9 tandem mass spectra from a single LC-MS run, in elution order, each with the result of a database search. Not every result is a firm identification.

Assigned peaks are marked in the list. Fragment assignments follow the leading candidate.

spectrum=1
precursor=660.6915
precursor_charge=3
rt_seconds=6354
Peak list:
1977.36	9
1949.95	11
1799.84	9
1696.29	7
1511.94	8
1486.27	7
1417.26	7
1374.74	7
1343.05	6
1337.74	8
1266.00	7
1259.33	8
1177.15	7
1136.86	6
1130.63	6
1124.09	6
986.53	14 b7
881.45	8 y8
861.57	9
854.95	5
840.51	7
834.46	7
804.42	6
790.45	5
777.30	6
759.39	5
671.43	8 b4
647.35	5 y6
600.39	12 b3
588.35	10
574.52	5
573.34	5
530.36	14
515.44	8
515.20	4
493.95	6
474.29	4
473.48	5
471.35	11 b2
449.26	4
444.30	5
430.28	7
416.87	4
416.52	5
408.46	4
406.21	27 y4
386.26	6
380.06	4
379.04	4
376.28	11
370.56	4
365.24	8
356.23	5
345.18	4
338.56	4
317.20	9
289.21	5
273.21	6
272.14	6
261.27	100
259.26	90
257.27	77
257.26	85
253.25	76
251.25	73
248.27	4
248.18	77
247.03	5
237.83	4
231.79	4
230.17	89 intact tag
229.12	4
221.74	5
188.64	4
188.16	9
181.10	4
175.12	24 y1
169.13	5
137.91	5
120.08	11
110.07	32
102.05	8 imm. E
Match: K(tmt)LEAAEDIAYQLSGSR
How sure: leaning

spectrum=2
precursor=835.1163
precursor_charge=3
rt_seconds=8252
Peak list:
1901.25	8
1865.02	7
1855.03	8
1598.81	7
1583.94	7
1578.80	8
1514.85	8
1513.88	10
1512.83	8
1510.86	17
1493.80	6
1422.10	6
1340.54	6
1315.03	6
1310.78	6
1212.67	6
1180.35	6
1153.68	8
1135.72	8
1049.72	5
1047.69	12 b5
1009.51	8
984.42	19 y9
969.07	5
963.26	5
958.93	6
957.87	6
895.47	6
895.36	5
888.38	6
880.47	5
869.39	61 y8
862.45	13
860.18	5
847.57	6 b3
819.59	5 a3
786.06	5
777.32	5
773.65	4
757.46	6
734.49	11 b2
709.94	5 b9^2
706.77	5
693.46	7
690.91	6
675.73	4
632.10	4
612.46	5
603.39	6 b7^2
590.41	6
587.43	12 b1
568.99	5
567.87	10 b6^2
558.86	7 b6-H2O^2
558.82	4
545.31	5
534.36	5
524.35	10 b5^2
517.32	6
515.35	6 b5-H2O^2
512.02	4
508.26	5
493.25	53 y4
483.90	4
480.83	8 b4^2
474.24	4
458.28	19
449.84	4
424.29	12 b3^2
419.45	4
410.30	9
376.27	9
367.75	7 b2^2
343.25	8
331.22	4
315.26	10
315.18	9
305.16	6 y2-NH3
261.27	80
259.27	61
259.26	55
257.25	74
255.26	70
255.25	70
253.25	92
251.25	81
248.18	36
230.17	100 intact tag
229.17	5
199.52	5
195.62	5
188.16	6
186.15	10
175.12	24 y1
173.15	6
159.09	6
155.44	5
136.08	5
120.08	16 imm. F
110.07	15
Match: (tmt)-K(tmt)FLISSAVNTN(deam)GGFDGNFR
How sure: fairly confident
Modifications: a TMT 6/10/11-plex tag on the N-terminus, a TMT 6/10/11-plex tag on K1 and deamidation on N11 | Elemental formula: C107[13C]8H177N27[15N]2O33 | Error: -0.1 ppm | Order not fixed by the main ion series: V8-N9, G12-D15, G16-F18

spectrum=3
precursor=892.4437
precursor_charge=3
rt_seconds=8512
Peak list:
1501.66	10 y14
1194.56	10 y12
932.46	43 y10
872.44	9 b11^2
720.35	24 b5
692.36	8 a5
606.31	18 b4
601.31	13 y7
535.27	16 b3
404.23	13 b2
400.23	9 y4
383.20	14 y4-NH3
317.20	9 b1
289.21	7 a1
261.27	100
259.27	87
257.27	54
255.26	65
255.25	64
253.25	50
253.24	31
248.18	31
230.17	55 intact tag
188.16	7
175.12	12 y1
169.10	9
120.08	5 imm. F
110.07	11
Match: (tmt)-SSMANPK(tmt)C(cam)FFDMSIGGSPAGR
How sure: confident
Modifications: a TMT 6/10/11-plex tag on the N-terminus, a TMT 6/10/11-plex tag on K7 and carbamidomethylation on C8 | Elemental formula: C109[13C]8H185N29[15N]2O34S3 | Error: +0.8 ppm | Order not fixed by the main ion series: P6-K7, C8-F9, F10-D11, M12-I14, G15-S17, P18-G20

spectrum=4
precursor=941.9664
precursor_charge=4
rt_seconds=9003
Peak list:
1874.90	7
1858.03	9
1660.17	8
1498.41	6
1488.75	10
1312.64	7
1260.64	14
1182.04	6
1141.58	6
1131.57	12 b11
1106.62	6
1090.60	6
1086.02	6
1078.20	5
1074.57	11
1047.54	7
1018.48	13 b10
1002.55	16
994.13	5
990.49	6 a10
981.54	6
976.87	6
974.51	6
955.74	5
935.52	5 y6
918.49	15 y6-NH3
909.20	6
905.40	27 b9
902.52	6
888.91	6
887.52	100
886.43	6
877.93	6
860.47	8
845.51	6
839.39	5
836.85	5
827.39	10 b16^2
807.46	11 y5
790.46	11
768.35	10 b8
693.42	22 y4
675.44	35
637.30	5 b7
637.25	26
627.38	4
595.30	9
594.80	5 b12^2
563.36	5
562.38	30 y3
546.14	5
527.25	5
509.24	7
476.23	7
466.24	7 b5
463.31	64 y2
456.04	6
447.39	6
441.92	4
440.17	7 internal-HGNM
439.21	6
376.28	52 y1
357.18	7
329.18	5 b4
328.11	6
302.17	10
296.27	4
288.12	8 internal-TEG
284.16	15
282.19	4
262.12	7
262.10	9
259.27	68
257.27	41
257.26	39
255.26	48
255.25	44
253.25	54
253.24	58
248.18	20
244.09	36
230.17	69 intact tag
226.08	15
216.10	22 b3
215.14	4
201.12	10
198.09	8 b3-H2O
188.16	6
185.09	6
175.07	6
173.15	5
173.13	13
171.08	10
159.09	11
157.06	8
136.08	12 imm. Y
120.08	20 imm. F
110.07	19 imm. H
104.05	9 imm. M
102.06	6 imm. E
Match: SGAIHGNMHILGYSTNVMEVGFNTEGLQNMVSK(tmt)
How sure: confident
Modifications: a TMT 6/10/11-plex tag on K33 | Elemental formula: C159[13C]4H259N44[15N]O51S3 | Error: +1.1 ppm | Order not fixed by the main ion series: S1-A3, G6-N7, Y13-N16, V17-L27

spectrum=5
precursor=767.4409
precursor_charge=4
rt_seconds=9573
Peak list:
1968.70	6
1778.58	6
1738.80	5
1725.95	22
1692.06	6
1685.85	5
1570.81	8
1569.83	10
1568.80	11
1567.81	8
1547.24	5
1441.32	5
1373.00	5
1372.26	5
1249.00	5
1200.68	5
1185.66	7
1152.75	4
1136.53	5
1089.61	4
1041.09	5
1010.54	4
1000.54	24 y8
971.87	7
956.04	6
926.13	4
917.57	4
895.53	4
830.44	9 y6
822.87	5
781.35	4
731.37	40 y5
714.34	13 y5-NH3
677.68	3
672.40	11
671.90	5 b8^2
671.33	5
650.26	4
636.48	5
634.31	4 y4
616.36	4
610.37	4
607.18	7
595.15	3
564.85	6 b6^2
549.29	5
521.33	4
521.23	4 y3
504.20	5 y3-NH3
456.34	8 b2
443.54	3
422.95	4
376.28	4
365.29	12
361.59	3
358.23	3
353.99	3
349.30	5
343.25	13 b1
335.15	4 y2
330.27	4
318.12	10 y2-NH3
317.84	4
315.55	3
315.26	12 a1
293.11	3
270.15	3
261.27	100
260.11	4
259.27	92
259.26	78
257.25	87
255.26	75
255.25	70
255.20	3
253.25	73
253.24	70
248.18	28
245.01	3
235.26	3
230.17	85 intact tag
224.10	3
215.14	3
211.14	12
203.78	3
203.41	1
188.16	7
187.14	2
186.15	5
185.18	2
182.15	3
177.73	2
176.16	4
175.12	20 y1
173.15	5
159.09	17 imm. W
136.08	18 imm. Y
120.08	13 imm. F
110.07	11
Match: (tmt)-ILK(tmt)EEGVN(deam)GFYK(tmt)GLVPLWC(cam)R
How sure: fairly confident
Modifications: a TMT 6/10/11-plex tag on the N-terminus, a TMT 6/10/11-plex tag on K3, deamidation on N8, a TMT 6/10/11-plex tag on K12 and carbamidomethylation on C19 | Elemental formula: C135[13C]12H231N30[15N]3O35S | Error: +0.0 ppm | Order not fixed by the main ion series: K3-G6, V7-N8, G9-K12, G13-L14

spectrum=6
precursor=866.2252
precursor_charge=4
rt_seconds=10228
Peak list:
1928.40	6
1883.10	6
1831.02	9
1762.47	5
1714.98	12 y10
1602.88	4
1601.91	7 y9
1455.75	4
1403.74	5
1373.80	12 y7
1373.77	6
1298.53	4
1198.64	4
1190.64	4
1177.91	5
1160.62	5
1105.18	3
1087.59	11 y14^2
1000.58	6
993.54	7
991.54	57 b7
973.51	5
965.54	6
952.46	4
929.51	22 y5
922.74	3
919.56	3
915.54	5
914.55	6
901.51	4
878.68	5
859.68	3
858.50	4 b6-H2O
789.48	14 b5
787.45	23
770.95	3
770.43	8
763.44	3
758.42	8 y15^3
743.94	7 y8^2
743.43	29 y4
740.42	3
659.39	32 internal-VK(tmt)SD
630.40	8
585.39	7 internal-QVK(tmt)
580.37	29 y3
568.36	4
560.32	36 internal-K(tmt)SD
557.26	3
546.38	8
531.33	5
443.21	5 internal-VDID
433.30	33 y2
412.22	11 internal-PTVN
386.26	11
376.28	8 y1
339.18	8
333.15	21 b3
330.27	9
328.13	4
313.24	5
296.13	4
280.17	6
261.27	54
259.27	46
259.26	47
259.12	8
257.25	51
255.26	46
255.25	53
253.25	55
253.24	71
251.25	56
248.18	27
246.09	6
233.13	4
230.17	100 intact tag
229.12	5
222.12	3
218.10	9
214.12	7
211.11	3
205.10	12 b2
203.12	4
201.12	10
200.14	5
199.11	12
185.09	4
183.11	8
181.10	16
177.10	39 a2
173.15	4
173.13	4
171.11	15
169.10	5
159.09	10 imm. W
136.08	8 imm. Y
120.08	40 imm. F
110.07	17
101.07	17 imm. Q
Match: GFQVK(tmt)SDPTVNMVDIDLSK(tmt)WYFGK(tmt)
How sure: confident
Modifications: a TMT 6/10/11-plex tag on K5, a TMT 6/10/11-plex tag on K19 and a TMT 6/10/11-plex tag on K24 | Elemental formula: C152[13C]12H252N33[15N]3O43S | Error: +1.3 ppm | Order not fixed by the main ion series: G1-F2, V4-K5, S6-D7, P8-T9, N11-D14, S18-K19

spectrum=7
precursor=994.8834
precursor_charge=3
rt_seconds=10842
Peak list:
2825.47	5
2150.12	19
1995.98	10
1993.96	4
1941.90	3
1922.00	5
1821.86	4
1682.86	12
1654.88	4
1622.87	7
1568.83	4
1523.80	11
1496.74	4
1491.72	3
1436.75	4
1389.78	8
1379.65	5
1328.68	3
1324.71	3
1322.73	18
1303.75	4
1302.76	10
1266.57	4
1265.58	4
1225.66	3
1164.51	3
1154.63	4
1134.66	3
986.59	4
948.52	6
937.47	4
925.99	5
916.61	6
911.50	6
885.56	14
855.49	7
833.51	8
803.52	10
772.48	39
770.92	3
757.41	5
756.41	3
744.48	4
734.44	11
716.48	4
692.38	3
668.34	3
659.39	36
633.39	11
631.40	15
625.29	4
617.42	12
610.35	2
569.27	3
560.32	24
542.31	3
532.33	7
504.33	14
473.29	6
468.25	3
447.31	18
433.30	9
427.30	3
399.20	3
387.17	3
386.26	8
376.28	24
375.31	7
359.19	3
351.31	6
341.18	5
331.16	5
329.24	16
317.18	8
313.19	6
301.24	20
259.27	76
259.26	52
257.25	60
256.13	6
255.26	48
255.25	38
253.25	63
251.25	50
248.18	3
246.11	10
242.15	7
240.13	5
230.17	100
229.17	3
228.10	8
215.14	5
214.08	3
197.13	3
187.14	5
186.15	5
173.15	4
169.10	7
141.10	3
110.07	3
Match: unidentified

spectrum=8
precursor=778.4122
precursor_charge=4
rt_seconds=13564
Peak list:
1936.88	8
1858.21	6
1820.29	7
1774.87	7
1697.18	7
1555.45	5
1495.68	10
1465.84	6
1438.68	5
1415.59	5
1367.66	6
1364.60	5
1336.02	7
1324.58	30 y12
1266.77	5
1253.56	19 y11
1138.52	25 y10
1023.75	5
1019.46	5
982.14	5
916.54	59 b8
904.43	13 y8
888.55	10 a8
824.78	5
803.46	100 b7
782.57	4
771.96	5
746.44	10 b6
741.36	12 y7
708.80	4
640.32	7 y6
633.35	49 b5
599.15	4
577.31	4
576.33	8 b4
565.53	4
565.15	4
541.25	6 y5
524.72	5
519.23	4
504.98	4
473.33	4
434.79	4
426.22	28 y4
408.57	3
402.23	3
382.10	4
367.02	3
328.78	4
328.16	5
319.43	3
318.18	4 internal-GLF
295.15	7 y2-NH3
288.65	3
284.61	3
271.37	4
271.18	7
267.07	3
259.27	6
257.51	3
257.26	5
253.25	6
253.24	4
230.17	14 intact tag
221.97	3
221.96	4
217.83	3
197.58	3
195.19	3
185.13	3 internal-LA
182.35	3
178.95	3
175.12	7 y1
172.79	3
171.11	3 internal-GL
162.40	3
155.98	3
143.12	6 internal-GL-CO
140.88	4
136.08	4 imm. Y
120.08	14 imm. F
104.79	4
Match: (tmt)-FAGAGLGLLAAAGGLFGIAN(deam)SFYTVDGGHR
How sure: fairly confident
Modifications: a TMT 6/10/11-plex tag on the N-terminus and deamidation on N20 | Elemental formula: C140[13C]4H217N36[15N]O40 | Error: +0.3 ppm | Order not fixed by the main ion series: F1-A4, L9-I18, S21-F22, G27-H29

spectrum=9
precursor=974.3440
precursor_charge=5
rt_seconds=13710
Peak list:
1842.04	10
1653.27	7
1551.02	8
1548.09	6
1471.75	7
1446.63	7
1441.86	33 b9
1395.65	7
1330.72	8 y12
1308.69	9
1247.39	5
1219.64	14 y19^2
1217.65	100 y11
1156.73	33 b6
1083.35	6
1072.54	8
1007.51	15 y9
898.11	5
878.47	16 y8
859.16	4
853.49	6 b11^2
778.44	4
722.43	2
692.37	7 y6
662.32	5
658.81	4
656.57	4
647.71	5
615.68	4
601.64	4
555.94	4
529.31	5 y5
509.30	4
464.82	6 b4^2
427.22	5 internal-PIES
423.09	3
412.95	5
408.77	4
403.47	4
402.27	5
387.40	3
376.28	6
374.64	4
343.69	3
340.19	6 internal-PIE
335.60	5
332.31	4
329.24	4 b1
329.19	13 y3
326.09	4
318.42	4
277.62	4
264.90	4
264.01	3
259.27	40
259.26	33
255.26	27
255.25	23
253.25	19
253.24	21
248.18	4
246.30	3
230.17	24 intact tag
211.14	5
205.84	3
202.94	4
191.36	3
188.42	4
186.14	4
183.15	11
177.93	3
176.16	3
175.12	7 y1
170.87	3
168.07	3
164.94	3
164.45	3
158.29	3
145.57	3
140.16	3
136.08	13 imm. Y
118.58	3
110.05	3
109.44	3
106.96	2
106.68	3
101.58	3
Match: (tmt)-VK(tmt)ELLDAVDTYIEEPVRDLDK(tmt)PFYLPIESVYSIPGR at M+1
How sure: fairly confident
Modifications: a TMT 6/10/11-plex tag on the N-terminus, a TMT 6/10/11-plex tag on K2 and a TMT 6/10/11-plex tag on K21 | Elemental formula: C217[13C]12H360N47[15N]3O65 | Order not fixed by the main ion series: K2-L4, L5-D6, A7-D9, T10-Y11, I12-R17, D18-Y24, P26-I27, S29-V30, S32-I33, P34-G35

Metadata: The material is from Mytilus galloprovincialis. The protease here was trypsin. Mass spectrometer used: LTQ Orbitrap Elite.